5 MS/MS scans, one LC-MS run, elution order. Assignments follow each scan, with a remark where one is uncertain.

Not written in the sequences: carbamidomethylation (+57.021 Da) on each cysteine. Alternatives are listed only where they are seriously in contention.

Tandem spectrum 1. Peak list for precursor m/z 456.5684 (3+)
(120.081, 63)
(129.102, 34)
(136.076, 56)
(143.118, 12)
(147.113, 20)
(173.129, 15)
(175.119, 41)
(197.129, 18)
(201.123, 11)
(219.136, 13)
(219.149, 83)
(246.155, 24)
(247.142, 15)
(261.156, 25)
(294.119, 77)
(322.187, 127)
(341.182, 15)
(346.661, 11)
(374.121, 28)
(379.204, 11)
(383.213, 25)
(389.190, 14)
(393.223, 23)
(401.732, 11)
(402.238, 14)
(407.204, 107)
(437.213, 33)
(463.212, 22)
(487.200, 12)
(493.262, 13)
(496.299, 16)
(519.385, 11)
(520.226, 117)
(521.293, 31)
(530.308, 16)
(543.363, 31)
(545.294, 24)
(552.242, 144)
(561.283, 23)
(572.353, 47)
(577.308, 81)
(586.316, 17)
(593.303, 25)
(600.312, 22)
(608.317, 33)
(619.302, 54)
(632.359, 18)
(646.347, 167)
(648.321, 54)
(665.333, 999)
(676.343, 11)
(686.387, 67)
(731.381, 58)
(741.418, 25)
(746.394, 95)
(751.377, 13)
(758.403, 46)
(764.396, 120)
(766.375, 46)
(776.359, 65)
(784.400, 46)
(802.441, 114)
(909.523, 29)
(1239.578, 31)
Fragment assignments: 129.102 [y1-H2O], 147.113 [y1], 261.156 [y2], 294.119 [b2], 379.204 [a3], 389.190 [b3-H2O], 407.204 [b3], 463.212 [y4], 577.308 [b5], 593.303 [y12-NH3++], 619.302 [y6], 731.381 [b7-H2O]
Assignment: [+27.9949]-HQLIGATVGSDNK
Chance of being right: 90%
Close rivals: n/a
PTMs: formylation on the N-terminus
Bond coverage: 7 of 12
Order not fixed by the main ion series: H1-Q2, I4-G5, A6-T7, V8-G9, S10-D11

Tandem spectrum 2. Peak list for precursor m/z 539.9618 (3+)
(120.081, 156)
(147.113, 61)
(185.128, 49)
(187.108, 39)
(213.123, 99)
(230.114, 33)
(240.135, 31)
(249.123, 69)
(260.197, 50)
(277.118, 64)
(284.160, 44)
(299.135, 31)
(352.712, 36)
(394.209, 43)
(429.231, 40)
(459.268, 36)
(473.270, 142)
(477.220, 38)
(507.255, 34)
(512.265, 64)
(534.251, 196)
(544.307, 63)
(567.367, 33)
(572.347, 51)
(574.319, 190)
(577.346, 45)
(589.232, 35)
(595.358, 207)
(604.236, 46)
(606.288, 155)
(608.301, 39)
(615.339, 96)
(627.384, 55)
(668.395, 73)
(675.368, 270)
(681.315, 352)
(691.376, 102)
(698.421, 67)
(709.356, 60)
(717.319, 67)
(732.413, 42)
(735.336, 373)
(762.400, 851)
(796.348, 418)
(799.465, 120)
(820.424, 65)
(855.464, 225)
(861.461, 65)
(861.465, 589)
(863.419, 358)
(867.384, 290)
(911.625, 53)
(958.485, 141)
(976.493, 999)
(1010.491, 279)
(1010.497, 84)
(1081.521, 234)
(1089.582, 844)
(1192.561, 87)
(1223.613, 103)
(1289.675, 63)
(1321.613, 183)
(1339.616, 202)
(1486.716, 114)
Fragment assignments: 147.113 [y1], 187.108 [b2], 230.114 [internal-SAA], 240.135 [b3-H2O], 429.231 [internal-SLLD], 473.270 [y4], 574.319 [y5], 675.368 [y6], 762.400 [y7], 861.465 [y8], 958.485 [y9-H2O], 976.493 [y9], 1089.582 [y10]
Assignment: VSAASLLDVSTTTD[-18.0106]KK
Chance of being right: 60%
Close rivals: VSAASLLDVSTTT[-18.0106]DKK (10%)

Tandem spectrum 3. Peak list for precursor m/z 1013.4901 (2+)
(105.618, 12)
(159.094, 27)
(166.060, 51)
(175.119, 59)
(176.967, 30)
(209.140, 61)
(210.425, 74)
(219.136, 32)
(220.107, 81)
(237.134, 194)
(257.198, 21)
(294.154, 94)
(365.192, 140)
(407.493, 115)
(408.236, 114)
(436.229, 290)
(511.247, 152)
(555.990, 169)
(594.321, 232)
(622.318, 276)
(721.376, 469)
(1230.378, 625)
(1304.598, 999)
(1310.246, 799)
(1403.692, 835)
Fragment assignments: 159.094 [imm W], 209.140 [a2], 237.134 [b2], 294.154 [b3], 365.192 [b4], 408.236 [a5], 436.229 [b5], 511.247 [y4], 721.376 [b7], 1304.598 [y12]
Assignment: VHGAAWVACGALSAYNSYK with an M+1 precursor
Chance of being right: 90%
Close rivals: n/a
PTMs: only the fixed ones
Bond coverage: 6 of 18
Order not fixed by the main ion series: V1-H2, W6-V7, A8-Y15, N16-K19

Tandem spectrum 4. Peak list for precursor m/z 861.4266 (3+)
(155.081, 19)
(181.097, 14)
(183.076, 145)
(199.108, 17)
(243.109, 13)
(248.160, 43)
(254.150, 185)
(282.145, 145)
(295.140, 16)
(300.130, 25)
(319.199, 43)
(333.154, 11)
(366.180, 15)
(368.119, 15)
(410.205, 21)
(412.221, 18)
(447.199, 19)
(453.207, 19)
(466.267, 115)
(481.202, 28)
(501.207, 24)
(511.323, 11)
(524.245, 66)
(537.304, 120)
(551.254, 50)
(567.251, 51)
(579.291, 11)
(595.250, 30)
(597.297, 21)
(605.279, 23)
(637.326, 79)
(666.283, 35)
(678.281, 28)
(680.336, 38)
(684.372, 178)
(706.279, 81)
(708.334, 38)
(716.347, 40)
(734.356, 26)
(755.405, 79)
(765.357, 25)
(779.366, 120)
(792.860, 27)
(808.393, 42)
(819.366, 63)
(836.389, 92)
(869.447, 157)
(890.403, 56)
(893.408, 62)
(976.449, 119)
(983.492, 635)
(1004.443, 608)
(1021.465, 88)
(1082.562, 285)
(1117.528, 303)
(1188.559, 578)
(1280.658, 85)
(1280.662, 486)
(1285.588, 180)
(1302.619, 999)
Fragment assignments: 155.081 [a2], 181.097 [internal-PT-H2O], 183.076 [b2], 199.108 [internal-PT], 243.109 [internal-QN], 248.160 [y2], 254.150 [a3], 282.145 [b3], 300.130 [internal-NNA], 319.199 [y3], 333.154 [internal-NAF], 366.180 [internal-DHL], 368.119 [internal-DDH], 410.205 [b4], 412.221 [internal-NPTV], 447.199 [internal-NNAF], 466.267 [y4], 481.202 [internal-LDDH], 524.245 [b5], 537.304 [y5], 597.297 [internal-PTVNNA], 637.326 [b6], 684.372 [y6], 734.356 [b7-H2O], 755.405 [y7], 869.447 [y8], 976.449 [a9], 983.492 [y9], 1004.443 [b9], 1082.562 [y10], 1117.528 [b10], 1188.559 [b11], 1280.662 [y12], 1285.588 [b12-NH3], 1302.619 [b12]
Assignment: [+27.9949]-GPVQNLDDHLANPTVNNAFAFATK
Chance of being right: 85%
Close rivals: n/a
PTMs: formylation on the N-terminus
Bond coverage: 18 of 23
Order not fixed by the main ion series: G1-P2, D7-H9, P13-T14, T23-K24

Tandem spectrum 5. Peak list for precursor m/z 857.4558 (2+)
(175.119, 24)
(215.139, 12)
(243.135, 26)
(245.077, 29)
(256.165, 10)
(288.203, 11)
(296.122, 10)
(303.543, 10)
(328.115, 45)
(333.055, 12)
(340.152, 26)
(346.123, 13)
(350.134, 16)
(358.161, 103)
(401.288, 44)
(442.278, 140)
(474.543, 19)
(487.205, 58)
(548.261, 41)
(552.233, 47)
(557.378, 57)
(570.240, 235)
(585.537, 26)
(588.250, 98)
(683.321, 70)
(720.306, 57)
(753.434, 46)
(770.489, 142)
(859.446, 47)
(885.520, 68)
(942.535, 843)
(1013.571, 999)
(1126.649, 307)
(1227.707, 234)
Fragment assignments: 175.119 [y1], 215.139 [a2], 243.135 [b2], 245.077 [internal-DE], 256.165 [internal-VGV], 288.203 [y2], 328.115 [internal-DET-H2O], 340.152 [b3-H2O], 346.123 [internal-DET], 358.161 [b3], 401.288 [y3], 487.205 [b4], 557.378 [y5], 570.240 [b5-H2O], 588.250 [b5], 683.321 [b6-H2O], 770.489 [y7], 885.520 [y8], 942.535 [y9], 1013.571 [y10], 1126.649 [y11], 1227.707 [y12]
Assignment: [+27.9949]-TLDETLAGDNVGVLLR
Chance of being right: 85%
Close rivals: n/a
PTMs: formylation on the N-terminus
Bond coverage: 12 of 15
Order not fixed by the main ion series: T1-L2, N10-V11, G12-V13

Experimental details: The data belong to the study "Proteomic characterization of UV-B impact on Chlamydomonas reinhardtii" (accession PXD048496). Taxon: Chlamydomonas reinhardtii. Conditions of this sample: material: cells, membrane-enriched pellet; treatment: UV-B; time: 16 h; medium: High Salt Medium. Proteolytic enzyme: trypsin. MS used: Q Exactive HF.